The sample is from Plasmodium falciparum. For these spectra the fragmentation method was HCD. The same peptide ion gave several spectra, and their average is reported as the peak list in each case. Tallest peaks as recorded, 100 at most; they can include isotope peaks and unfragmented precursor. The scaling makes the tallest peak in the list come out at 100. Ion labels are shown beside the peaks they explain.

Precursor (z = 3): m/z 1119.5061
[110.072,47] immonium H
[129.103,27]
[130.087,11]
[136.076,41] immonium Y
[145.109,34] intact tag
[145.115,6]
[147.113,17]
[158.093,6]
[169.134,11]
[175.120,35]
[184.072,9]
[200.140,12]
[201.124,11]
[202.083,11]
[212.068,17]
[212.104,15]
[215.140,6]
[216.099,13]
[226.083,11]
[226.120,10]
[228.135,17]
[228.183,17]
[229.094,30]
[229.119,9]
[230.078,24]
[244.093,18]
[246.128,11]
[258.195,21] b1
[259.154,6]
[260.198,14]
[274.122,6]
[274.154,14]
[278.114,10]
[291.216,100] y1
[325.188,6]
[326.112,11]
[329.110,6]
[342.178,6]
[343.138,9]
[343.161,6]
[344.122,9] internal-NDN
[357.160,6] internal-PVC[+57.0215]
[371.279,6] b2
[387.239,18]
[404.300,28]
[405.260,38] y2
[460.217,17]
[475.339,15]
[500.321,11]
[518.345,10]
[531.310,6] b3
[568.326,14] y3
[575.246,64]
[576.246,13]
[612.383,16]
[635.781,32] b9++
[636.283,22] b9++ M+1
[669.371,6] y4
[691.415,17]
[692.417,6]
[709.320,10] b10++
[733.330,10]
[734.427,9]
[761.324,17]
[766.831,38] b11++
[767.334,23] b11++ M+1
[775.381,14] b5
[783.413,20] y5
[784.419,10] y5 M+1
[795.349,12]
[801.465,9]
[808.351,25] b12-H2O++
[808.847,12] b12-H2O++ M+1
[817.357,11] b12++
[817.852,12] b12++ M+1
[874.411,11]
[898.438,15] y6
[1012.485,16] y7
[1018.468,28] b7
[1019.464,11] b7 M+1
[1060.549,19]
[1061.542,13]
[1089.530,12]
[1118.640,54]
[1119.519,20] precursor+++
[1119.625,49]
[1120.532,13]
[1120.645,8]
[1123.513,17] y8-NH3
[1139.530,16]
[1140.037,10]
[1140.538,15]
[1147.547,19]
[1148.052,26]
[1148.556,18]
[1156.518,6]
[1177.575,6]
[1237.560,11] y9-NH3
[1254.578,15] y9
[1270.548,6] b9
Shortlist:
1. [+144.1021]-IIC[+57.0215]EDNEHDFDTPVC[+57.0215]INQNDNTYNK[+144.1021] (0.99)
PTMs: an iTRAQ 4-plex tag on the N-terminus, carbamidomethylation on C3, carbamidomethylation on C15 and an iTRAQ 4-plex tag on K25
Molecular formula: C135[13C]6H214N38[15N]2O51S2
Explained intensity: 41%
Cleavages seen: 17 of 24
Residues the ladder does not order: E4-D5, N6-E7, H8-D9, P13-I16, N17-Q18